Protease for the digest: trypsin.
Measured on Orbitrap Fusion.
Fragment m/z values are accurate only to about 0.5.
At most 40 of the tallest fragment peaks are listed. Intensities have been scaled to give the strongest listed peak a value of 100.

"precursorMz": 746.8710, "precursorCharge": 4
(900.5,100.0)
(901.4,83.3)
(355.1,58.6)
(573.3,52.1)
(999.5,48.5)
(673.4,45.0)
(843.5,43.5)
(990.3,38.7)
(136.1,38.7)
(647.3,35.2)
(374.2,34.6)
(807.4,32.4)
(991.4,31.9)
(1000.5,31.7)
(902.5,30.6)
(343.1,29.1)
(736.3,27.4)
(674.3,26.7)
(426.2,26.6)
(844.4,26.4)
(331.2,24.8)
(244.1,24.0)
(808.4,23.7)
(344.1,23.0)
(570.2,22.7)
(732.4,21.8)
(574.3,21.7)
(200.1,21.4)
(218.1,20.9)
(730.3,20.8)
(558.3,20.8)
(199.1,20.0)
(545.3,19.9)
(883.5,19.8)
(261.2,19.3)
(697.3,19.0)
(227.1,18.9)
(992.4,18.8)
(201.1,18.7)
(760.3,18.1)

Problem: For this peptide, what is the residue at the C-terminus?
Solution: K, lysine.

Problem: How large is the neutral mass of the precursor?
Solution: Mass (neutral) 2983.455 Da, computed as (m/z − 1.00728) × 4.

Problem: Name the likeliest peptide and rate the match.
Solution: M(ox)ILSGELDDLPEQAFYM(ox)VGGIDQVIAK
Probability: 99%

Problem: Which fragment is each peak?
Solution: 136.1 = immonium Y, 200.1 = y2-H2O, 218.1 = y2, 261.2 = b2, 331.2 = y3, 374.2 = b3, 558.3 = y5, 647.3 = b6, 673.4 = y6, 732.4 = a7, 760.3 = b7, 843.5 = y8, 844.4 = y8 iso1, 883.5 = y9-NH3, 900.5 = y9, 990.3 = b9, 999.5 = y10, 1000.5 = y10 iso1

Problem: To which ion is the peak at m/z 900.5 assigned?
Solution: m/z 900.5 is due to y9, that is, the last 9 residues (GGIDQVIAK), charge 1+.

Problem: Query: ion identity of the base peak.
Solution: The signal at m/z 900.5 corresponds to y9, namely the last 9 residues (GGIDQVIAK), charge 1+.

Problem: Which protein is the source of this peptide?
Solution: ATP synthase subunit beta (atpD, Q10Z38), residues 450 to 476.